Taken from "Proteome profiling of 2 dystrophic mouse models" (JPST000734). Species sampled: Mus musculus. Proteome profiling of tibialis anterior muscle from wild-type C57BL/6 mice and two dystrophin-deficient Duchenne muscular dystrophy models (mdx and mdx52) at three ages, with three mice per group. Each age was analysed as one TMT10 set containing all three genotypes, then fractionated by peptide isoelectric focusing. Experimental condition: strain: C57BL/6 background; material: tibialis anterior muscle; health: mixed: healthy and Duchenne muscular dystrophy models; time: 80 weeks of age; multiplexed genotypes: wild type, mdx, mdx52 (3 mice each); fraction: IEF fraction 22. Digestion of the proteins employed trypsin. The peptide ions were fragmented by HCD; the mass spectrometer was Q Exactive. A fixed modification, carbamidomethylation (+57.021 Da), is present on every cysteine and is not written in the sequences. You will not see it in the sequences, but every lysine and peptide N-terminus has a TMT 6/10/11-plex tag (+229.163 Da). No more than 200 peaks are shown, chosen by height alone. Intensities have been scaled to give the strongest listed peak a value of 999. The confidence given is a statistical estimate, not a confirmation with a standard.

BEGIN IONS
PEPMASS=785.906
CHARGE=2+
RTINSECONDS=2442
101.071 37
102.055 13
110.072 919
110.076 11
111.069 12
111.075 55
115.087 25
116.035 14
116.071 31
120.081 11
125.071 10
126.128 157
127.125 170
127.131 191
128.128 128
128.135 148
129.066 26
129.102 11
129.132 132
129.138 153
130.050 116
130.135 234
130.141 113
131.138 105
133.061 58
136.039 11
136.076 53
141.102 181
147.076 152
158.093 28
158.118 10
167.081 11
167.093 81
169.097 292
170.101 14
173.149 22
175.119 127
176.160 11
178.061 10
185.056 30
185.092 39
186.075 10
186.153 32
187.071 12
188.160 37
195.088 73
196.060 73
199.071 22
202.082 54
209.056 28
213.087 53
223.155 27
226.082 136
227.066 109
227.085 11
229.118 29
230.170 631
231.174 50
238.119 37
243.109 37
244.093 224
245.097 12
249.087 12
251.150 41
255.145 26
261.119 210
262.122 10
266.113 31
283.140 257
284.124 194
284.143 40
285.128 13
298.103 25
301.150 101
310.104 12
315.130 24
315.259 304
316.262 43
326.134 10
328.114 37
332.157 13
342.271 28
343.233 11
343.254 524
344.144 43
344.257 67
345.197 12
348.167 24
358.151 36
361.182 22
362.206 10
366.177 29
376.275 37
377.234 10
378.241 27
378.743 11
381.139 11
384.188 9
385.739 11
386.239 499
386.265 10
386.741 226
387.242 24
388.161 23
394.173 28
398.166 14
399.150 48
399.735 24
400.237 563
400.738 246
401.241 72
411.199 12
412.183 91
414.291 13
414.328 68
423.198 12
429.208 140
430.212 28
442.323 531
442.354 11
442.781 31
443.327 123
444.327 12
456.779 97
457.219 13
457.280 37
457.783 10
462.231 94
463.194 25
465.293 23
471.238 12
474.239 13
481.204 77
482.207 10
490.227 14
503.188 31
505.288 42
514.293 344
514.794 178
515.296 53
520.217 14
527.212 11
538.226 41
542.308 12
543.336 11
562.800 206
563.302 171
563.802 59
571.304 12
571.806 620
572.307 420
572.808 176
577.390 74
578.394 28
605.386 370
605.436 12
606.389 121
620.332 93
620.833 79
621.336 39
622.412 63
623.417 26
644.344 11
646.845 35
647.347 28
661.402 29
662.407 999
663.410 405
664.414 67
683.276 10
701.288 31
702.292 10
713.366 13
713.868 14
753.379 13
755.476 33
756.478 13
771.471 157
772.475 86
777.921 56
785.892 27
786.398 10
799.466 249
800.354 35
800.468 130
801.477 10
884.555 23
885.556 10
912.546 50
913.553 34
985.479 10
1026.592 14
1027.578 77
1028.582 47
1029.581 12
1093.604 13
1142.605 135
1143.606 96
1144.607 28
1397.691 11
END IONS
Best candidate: IVYGHLDDPANQ
ID confidence: secure
Mods: only the fixed ones
Elemental formula: C67[13C]4H108N17[15N]O22
Theoretical neutral mass: 1569.7990 Da
Organism: Mus musculus
Precursor neutral mass: 1569.797 Da
Termini: one end was not made by the enzyme
Order not shown by the fragments: none
Peak assignments:
* 147.08 = y1
* 261.12 = y2
* 332.16 = y3
* 429.21 = y4
* 343.25 = b1
* 442.32 = b2
* 605.39 = b3
* 662.41 = b4
* 799.47 = b5
* 912.55 = b6
* 456.78 = b6^2
* 1027.58 = b7
* 514.29 = b7^2
* 1142.61 = b8
* 571.81 = b8^2
* 620.33 = b9^2
* 129.07 = y1-H2O
* 243.11 = y2-H2O
* 244.09 = y2-NH3
* 315.13 = y3-NH3
* 411.20 = y4-H2O
* 412.18 = y4-NH3
* 527.21 = y5-NH3
* 505.29 = b7-H2O^2
* 562.80 = b8-H2O^2
* 646.85 = b10-H2O^2
* 315.26 = a1
* 414.33 = a2
* 577.39 = a3
* 771.47 = a5
* 884.56 = a6
* 141.10 = internal PA-CO
* 167.09 = internal GH-CO
* 169.10 = internal PA
* 185.09 = internal DP-CO
* 195.09 = internal GH
* 213.09 = internal DP
* 223.16 = internal HL-CO
* 229.12 = internal LD
* 251.15 = internal HL
* 283.14 = internal PAN
* 284.12 = internal DPA
* 328.11 = internal DDP
* 344.14 = internal LDD
* 358.15 = internal YGH
* 366.18 = internal HLD
* 398.17 = internal DPAN
* 399.15 = internal DDPA
* 423.20 = internal GHLD
* 457.22 = internal VYGH
* 471.24 = internal YGHL
* 481.20 = internal HLDD
* 101.07 = imm. Q
* 110.07 = imm. H
* 136.08 = imm. Y
* 230.17 = intact tag
* 126.13 = tag reporter
* 127.13 = tag reporter
* 127.13 = tag reporter
* 128.13 = tag reporter
* 128.14 = tag reporter
* 129.13 = tag reporter
* 129.14 = tag reporter
* 130.14 = tag reporter
* 130.14 = tag reporter
* 131.14 = tag reporter
* 111.08 = imm. H 13C
* 170.10 = internal PA 13C
* 231.17 = intact tag 13C
* 245.10 = y2-NH3 13C
* 262.12 = y2 13C
* 284.14 = internal PAN 13C
* 285.13 = internal DPA 13C
* 316.26 = a1 13C
* 344.26 = b1 13C
* 430.21 = y4 13C
* 443.33 = b2 13C
* 444.33 = b2 13C2
* 457.28 = b6^2 13C
* 457.78 = b6^2 13C2
* 482.21 = internal HLDD 13C
* 514.79 = b7^2 13C
* 515.30 = b7^2 13C2
* 563.30 = b8-H2O^2 13C
* 563.80 = b8-H2O^2 13C2
* 572.31 = b8^2 13C
* 572.81 = b8^2 13C2
* 578.39 = a3 13C
* 606.39 = b3 13C
* 620.83 = b9^2 13C
* 621.34 = b9^2 13C2
* 647.35 = b10-H2O^2 13C
* 663.41 = b4 13C
* 664.41 = b4 13C2
* 772.48 = a5 13C
* 800.47 = b5 13C
* 801.48 = b5 13C2
* 885.56 = a6 13C
* 913.55 = b6 13C
* 1028.58 = b7 13C
* 1029.58 = b7 13C2
* 1143.61 = b8 13C
* 1144.61 = b8 13C2